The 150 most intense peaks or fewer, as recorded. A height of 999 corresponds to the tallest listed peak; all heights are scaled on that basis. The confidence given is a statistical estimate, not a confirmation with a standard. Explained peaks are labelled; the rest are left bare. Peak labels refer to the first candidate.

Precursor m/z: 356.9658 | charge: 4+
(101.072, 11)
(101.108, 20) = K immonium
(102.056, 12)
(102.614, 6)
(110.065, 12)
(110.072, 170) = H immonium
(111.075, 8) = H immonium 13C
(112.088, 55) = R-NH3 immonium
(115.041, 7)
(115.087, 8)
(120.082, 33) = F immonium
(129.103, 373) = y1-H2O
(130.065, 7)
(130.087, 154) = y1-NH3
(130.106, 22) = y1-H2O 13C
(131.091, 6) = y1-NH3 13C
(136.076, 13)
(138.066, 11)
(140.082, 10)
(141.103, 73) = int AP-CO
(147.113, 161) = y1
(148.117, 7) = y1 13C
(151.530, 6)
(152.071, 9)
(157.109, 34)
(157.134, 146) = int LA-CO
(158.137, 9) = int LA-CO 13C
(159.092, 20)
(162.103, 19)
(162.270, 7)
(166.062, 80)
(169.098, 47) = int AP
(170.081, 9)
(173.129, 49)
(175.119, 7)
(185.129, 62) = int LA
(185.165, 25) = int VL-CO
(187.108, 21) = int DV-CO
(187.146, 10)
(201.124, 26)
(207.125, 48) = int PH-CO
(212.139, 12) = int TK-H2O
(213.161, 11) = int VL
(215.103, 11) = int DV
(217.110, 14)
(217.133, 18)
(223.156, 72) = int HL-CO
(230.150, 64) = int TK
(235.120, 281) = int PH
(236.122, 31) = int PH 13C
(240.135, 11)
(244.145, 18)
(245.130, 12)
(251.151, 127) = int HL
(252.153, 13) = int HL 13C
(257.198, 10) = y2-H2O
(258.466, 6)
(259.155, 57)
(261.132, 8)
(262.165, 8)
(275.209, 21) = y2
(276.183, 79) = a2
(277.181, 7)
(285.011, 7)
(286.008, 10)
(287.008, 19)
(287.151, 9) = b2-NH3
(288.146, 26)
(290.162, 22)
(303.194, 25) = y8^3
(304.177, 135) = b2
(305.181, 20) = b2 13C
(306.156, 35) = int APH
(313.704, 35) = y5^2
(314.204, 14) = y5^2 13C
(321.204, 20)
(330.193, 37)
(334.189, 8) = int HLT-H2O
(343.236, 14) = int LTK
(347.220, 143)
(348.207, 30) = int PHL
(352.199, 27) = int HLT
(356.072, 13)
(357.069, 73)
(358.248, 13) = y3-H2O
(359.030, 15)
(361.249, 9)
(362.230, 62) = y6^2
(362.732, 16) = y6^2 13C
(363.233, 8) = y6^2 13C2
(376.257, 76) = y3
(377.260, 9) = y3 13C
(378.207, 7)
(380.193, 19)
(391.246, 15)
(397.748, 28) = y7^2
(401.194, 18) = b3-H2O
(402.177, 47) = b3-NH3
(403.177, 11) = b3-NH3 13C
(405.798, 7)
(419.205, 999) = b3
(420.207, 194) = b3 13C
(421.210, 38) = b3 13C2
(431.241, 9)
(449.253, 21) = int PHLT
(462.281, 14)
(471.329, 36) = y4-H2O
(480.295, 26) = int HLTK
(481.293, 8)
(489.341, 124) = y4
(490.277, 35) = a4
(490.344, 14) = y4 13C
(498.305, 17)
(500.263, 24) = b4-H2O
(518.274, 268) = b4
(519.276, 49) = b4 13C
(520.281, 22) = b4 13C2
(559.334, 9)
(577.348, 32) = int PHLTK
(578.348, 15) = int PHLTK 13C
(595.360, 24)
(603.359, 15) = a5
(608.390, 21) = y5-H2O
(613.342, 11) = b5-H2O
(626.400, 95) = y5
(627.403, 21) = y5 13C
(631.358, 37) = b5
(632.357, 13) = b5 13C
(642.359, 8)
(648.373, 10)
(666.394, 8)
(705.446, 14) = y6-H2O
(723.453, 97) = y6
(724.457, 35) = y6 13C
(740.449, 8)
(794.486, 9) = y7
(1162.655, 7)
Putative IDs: {"RFDVLAPHLTKK": "99%"}
Elemental formula: C66H109N19O16
Mass error: +2.9 ppm
Backbone bonds with an ion: 10 of 11
Source protein: Unconventional myosin-XVIIIa (MYO18A, Q92614)
Location: 1124-1135
Organism: Homo sapiens
Order taken from the database: R1-F2

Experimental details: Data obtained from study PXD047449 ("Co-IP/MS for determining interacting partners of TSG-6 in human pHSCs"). Material from Homo sapiens was analysed. Conditions of this sample: material: primary hepatic stellate cells; treatment: vehicle (PBS); time: 2 h; extract: anti-His tag co-immunoprecipitation. Enzyme: trypsin. Recorded with HCD fragmentation (instrument: Orbitrap Fusion).